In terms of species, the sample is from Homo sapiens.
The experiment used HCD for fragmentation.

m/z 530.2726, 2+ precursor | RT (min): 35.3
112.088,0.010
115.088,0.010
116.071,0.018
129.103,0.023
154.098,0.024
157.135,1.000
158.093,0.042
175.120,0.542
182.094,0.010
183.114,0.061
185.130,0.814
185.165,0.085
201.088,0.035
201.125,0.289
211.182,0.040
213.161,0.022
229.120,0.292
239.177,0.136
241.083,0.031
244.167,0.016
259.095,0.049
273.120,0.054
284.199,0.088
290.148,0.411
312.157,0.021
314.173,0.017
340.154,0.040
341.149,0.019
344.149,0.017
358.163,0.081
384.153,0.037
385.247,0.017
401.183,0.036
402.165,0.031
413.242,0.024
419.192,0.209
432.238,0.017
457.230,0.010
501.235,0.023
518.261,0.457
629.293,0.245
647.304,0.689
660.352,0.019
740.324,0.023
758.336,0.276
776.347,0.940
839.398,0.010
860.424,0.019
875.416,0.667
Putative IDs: {"ALVEEVEDR": "99%"}
Monoisotopic mass: 1058.5244 Da | Mass error: +5.9 ppm | Intensity explained: 93% | Cleavages seen: 7 of 8 | Protein's organism: Homo sapiens
Fragment assignments: 112.088 = imm R-NH3, 157.135 = a_2, 158.093 = y_1-NH3, 175.120 = y_1, 185.130 = b_2, 185.165 = internal-LV-CO, 201.125 = internal-VE-CO, 213.161 = internal-LV, 229.120 = internal-VE, 241.083 = internal-EE-H2O, 259.095 = internal-EE, 273.120 = y_2-NH3, 284.199 = b_3, 290.148 = y_2, 340.154 = internal-VEE-H2O, 344.149 = internal-VED, 358.163 = internal-VEE, 385.247 = a_4, 401.183 = y_3-H2O, 402.165 = y_3-NH3, 413.242 = b_4, 419.192 = y_3, 457.230 = internal-VEEV, 501.235 = y_4-NH3, 518.261 = y_4, 629.293 = y_5-H2O, 647.304 = y_5, 758.336 = y_6-H2O, 776.347 = y_6, 875.416 = y_7